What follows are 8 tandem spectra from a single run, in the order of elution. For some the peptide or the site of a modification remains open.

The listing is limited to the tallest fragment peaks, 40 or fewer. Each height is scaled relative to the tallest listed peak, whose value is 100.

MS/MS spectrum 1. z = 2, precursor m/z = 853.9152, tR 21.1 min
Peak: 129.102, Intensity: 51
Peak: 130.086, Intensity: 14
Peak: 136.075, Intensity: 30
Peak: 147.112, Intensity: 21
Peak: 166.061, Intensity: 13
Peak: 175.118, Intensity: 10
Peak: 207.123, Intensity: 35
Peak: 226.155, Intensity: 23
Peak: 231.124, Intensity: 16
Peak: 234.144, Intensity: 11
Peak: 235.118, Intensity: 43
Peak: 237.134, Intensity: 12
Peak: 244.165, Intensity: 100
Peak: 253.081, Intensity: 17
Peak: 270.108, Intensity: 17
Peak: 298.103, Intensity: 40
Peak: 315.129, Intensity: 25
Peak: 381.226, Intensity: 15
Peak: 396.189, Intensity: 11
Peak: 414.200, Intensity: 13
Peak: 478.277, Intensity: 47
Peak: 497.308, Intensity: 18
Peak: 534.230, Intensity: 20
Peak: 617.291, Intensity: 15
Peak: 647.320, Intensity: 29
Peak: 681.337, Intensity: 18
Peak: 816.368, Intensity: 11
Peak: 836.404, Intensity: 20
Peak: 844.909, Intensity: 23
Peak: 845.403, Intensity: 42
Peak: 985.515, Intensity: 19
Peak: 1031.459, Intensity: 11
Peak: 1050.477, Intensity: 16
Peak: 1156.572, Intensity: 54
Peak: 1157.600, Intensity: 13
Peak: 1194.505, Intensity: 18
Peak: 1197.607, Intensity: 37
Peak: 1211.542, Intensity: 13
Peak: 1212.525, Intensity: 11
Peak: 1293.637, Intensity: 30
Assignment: QE(cam)VHGNGLSSYPHPK
Estimated probability: 40%
Other possibilities: (cam)-QEVHGNGLSSYPHPK (25%)
Positional isomers that this scan does not fully resolve.
Peak assignments, assuming the first: {"y1-H2O+": 129.102, "y1-NH3+": 130.086, "immonium Y": 136.075, "y1+": 147.112, "int(PH-CO)": 207.123, "y2-H2O+": 226.155, "int(PH)": 235.118, "int(VH)": 237.134, "y2+": 244.165, "b2-NH3+": 298.103, "b2+": 315.129, "y3+": 381.226, "b3-H2O+": 396.189, "b3+": 414.200, "y4+": 478.277, "b4-NH3+": 534.230, "y12++": 647.320, "precursor-H2O++": 844.909, "precursor-NH3++": 845.403, "y9+": 985.515, "y11+": 1156.572, "b11-H2O+": 1211.542, "b11-NH3+": 1212.525, "y12+": 1293.637}

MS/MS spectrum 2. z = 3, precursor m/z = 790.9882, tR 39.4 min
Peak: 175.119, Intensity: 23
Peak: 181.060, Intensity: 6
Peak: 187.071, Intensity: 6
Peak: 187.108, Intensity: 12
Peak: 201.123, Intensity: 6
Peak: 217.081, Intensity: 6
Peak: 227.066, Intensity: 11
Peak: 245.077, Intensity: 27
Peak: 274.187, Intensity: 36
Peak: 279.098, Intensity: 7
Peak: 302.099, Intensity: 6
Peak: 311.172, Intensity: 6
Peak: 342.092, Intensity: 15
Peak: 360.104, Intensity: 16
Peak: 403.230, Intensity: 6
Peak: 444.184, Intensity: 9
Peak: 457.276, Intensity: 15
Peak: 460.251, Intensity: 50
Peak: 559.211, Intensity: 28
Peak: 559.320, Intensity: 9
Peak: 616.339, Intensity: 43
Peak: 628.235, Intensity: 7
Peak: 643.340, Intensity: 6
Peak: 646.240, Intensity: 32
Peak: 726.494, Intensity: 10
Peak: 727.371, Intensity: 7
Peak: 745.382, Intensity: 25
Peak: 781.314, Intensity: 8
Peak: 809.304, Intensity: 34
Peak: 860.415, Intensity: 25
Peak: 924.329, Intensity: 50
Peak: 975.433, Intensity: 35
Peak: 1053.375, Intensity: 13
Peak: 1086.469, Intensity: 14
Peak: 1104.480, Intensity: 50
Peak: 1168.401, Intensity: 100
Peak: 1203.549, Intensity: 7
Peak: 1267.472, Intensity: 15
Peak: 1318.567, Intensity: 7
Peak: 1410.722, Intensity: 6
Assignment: (cam)-RDDDSYDEDVEDDEGVGEVR
Estimated probability: 75%
Peak assignments: {"y1+": 175.119, "int(EG)": 187.071, "int(DE-CO)": 217.081, "int(DE-H2O)": 227.066, "int(DE)": 245.077, "y2+": 274.187, "int(YD)": 279.098, "int(DEG)": 302.099, "int(DED-H2O)": 342.092, "int(DED)": 360.104, "y3+": 403.230, "b3+": 444.184, "y4+": 460.251, "b4+": 559.211, "y5+": 559.320, "y6+": 616.339, "b5-H2O+": 628.235, "b5+": 646.240, "y7-H2O+": 727.371, "y7+": 745.382, "a6+": 781.314, "b6+": 809.304, "y8+": 860.415, "b7+": 924.329, "y9+": 975.433, "b8+": 1053.375, "y10-H2O+": 1086.469, "y10+": 1104.480, "b9+": 1168.401, "y11+": 1203.549, "b10+": 1267.472, "y12+": 1318.567}

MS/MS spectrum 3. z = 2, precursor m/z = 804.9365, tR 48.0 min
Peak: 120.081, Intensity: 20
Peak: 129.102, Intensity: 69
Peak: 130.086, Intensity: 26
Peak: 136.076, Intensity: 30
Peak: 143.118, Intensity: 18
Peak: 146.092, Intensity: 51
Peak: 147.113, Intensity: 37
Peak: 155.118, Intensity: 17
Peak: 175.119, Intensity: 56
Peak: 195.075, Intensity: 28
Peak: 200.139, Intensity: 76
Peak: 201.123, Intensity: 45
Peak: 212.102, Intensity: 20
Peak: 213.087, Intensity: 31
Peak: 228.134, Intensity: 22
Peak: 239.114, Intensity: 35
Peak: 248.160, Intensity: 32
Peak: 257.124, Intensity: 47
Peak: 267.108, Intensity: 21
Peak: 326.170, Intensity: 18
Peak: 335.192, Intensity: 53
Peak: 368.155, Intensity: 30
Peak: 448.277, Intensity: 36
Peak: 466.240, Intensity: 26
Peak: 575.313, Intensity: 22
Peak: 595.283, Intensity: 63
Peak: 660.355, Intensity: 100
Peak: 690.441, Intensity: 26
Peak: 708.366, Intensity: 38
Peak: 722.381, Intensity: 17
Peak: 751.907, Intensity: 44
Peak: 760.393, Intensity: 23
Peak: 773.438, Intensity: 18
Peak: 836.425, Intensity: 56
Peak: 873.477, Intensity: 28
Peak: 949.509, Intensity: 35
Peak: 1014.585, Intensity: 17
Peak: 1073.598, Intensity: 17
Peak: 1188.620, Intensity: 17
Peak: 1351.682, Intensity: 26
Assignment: (cam)-GITHEIQIPDISTK
Estimated probability: 55%
Other possibilities: GITH(cam)EIQIPDISTK (5%)
Positional isomers that this scan does not fully resolve.
Peak assignments, assuming the first: {"y1-H2O+": 129.102, "y1-NH3+": 130.086, "y1+": 147.113, "a2+": 200.139, "int(IS)": 201.123, "int(PD)": 213.087, "b2+": 228.134, "int(TH)": 239.114, "y2+": 248.160, "int(HE)": 267.108, "int(IPD)": 326.170, "y3+": 335.192, "int(THE)": 368.155, "y4+": 448.277, "b4+": 466.240, "b5+": 595.283, "y6+": 660.355, "b6+": 708.366, "y7+": 773.438, "b7+": 836.425, "b8+": 949.509, "y9+": 1014.585}

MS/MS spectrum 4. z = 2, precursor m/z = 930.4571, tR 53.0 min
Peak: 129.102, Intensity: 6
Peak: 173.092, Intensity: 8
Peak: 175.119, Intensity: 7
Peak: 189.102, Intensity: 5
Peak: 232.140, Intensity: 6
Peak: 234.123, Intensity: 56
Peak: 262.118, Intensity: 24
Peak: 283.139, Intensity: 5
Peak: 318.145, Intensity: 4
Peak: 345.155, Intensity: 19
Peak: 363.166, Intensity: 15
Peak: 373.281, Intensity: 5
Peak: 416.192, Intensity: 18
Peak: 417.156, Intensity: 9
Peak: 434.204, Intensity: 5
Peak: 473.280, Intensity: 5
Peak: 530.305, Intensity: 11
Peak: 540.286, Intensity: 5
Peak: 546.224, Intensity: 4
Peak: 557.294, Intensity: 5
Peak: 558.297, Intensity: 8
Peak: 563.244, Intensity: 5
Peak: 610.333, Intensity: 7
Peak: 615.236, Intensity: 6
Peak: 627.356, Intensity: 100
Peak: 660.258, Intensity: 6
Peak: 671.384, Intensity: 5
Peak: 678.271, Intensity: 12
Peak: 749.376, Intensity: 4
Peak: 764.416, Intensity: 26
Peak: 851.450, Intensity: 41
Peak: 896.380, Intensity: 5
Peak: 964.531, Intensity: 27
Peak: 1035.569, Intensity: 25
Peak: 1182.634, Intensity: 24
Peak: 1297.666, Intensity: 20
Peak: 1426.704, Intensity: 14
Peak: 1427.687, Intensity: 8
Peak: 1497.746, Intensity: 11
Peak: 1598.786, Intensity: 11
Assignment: (cam)-GFTAEDFALSHPGGALGR
Estimated probability: 70%
Peak assignments: {"int(TA)": 173.092, "y1+": 175.119, "y2+": 232.140, "a2+": 234.123, "b2+": 262.118, "int(PGGA)": 283.139, "b3-H2O+": 345.155, "b3+": 363.166, "b4-H2O+": 416.192, "b4+": 434.204, "y5+": 473.280, "y6+": 530.305, "b5+": 563.244, "y7-NH3+": 610.333, "y7+": 627.356, "b6-H2O+": 660.258, "b6+": 678.271, "y15++": 749.376, "y8+": 764.416, "y9+": 851.450, "b8+": 896.380, "y10+": 964.531, "y11+": 1035.569, "y12+": 1182.634, "y13+": 1297.666, "y14+": 1426.704, "y15+": 1497.746, "y16+": 1598.786}

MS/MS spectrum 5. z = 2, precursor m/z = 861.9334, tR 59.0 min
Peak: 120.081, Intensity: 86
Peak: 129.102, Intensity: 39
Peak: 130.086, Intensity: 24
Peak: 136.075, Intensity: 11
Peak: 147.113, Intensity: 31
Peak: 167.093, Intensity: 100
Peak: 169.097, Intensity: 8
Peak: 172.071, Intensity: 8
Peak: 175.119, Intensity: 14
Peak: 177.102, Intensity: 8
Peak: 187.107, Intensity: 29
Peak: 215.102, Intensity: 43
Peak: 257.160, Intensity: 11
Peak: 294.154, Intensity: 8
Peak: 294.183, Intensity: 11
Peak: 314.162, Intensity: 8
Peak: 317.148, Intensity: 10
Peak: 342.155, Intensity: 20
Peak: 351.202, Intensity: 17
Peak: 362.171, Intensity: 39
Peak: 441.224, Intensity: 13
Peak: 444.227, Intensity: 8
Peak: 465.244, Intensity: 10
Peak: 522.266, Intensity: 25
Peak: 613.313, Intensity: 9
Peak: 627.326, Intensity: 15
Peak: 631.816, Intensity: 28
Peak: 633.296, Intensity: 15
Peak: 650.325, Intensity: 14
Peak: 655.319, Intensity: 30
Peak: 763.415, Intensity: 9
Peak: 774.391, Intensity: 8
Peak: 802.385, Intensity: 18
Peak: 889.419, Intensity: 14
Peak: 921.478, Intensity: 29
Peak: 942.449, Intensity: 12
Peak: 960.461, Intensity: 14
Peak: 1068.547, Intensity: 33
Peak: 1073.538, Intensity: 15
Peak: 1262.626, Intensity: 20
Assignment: DVFVH(cam)FSAIQGNGFK
Estimated probability: 90%
Error: -0.2 ppm | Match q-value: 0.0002
Peak assignments: {"immonium F": 120.081, "y1-H2O+": 129.102, "y1-NH3+": 130.086, "y1+": 147.113, "int(GN)": 172.071, "a2+": 187.107, "b2+": 215.102, "int(VH(cam))": 294.154, "y2+": 294.183, "int(H(cam)F-CO)": 314.162, "int(H(cam)F)": 342.155, "y3+": 351.202, "b3+": 362.171, "int(FVH(cam))": 441.224, "y4+": 465.244, "y5+": 522.266, "a5+": 627.326, "y11++": 631.816, "y6-NH3+": 633.296, "y6+": 650.325, "b5+": 655.319, "y7+": 763.415, "a6+": 774.391, "b6+": 802.385, "b7+": 889.419, "y9+": 921.478, "b8-H2O+": 942.449, "b8+": 960.461, "y10+": 1068.547, "b9+": 1073.538, "y11+": 1262.626}

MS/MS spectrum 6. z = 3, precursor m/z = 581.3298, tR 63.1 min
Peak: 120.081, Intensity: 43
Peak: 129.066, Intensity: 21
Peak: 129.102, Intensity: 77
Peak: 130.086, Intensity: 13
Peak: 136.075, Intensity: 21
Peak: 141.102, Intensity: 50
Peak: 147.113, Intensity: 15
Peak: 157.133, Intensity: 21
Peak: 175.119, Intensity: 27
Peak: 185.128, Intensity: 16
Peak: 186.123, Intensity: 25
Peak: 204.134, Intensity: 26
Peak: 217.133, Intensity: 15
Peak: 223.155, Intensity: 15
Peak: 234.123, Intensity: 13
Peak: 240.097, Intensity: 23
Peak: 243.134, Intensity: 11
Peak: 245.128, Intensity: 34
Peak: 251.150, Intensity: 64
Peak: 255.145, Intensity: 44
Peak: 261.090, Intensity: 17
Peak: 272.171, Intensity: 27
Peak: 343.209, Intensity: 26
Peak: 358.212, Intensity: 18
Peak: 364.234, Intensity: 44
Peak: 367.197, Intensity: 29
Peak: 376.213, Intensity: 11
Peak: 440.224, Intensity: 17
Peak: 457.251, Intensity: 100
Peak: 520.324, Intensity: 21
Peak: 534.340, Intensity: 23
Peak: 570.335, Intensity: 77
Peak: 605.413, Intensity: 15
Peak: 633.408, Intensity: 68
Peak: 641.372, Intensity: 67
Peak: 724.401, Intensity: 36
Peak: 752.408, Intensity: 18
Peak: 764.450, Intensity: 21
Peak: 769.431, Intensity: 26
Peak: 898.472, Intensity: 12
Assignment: (cam)-KMALELFKPFIYGK
Estimated probability: 25%
Other possibilities: K(cam)MALELFKPFIYGK (5%); KMALELFK(cam)PFIYGK (5%)
Positional isomers that this scan does not fully resolve.
Peak assignments, assuming the first: {"immonium F": 120.081, "y1-H2O+": 129.102, "y1-NH3+": 130.086, "immonium Y": 136.075, "y1+": 147.113, "b1+": 186.123, "y2+": 204.134, "int(PFI)": 358.212, "y3+": 367.197, "y6+": 724.401}

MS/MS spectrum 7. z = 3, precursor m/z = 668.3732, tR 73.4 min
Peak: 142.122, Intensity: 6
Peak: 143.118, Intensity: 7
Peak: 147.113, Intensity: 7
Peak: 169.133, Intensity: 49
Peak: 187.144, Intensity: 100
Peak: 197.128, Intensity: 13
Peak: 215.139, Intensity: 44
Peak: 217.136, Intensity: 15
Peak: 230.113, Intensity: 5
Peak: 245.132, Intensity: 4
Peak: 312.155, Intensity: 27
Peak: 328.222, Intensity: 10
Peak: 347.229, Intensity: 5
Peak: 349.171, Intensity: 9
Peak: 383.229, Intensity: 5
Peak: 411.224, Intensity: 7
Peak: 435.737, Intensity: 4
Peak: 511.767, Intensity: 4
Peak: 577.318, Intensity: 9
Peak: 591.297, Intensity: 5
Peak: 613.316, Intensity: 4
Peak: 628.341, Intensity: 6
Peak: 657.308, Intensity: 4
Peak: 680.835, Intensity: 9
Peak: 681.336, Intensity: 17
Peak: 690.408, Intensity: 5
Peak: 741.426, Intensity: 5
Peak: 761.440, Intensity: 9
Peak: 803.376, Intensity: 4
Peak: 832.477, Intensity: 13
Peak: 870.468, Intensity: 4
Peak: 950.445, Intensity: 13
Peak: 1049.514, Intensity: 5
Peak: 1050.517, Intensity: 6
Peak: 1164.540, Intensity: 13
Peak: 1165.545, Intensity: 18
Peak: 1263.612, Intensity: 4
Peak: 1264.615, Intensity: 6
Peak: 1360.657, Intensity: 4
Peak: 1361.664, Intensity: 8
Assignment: TQAK(cam)AALESTLAAITESLK
Estimated probability: 55%
Other possibilities: (cam)-TQAKAALESTLAAITESLK (15%)
Positional isomers that this scan does not fully resolve.
Peak assignments, assuming the first: {"y1+": 147.113, "b2+": 230.113, "y3+": 347.229, "b8++": 435.737, "y5+": 577.318, "b6+": 628.341, "y6+": 690.408, "b7+": 741.426, "y7+": 761.440, "y8+": 832.477, "b8+": 870.468}

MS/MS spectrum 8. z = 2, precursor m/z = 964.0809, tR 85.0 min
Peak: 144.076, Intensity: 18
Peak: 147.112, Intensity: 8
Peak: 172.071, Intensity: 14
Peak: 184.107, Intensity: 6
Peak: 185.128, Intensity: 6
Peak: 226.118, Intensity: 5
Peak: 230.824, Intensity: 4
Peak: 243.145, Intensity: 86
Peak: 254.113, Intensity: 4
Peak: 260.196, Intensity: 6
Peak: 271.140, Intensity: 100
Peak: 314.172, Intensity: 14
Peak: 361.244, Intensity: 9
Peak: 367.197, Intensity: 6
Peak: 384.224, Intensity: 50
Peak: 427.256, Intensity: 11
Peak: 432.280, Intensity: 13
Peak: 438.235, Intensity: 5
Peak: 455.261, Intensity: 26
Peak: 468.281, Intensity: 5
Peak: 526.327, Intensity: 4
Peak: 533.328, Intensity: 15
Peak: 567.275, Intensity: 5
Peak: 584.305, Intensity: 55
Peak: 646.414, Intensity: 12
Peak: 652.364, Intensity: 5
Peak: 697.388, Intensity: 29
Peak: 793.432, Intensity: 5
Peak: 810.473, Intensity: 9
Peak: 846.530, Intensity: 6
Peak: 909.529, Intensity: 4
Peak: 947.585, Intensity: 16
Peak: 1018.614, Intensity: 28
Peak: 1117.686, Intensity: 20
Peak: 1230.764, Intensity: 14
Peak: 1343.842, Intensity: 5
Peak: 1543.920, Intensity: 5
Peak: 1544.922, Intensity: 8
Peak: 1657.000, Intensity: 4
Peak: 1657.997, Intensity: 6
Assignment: (cam)-NVLAELLVATSLLTATLK
Estimated probability: 80%
Peak assignments: {"a1+": 144.076, "y1+": 147.112, "b1+": 172.071, "int(LA)": 185.128, "a2+": 243.145, "b2-NH3+": 254.113, "y2+": 260.196, "b2+": 271.140, "int(LAE)": 314.172, "y3+": 361.244, "b3-NH3+": 367.197, "b3+": 384.224, "int(LAEL)": 427.256, "y4+": 432.280, "b4-NH3+": 438.235, "b4+": 455.261, "y5+": 533.328, "b5-NH3+": 567.275, "b5+": 584.305, "y6+": 646.414, "b6+": 697.388, "b7+": 810.473, "y8+": 846.530, "b8+": 909.529, "y9+": 947.585, "y10+": 1018.614, "y11+": 1117.686, "y12+": 1230.764, "y13+": 1343.842, "y15+": 1543.920, "y15+ M+1": 1544.922, "y16+": 1657.000, "y16+ M+1": 1657.997}

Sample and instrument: Source organism: Escherichia coli. The proteins were cleaved with trypsin. Fragmentation by HCD; spectra measured on Q Exactive.